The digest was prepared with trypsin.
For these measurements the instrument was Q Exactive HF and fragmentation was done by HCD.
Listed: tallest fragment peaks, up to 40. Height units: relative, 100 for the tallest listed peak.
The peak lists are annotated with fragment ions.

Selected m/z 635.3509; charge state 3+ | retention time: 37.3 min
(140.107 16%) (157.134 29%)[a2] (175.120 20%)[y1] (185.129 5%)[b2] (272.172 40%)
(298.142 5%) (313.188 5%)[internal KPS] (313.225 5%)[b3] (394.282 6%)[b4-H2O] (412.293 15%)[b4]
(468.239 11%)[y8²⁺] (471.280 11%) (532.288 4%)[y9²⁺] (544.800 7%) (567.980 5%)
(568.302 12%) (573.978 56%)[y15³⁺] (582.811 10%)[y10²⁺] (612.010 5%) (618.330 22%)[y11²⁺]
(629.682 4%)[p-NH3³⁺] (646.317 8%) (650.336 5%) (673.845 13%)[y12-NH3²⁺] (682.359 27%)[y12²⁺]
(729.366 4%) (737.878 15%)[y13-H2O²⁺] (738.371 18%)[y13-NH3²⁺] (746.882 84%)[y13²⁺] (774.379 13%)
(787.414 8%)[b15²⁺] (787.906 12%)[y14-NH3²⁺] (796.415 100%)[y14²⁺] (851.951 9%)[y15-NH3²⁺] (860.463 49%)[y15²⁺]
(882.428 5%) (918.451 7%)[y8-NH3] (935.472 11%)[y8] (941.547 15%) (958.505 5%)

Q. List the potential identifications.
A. AIKVEQATKPSFESGRR, probability 0.99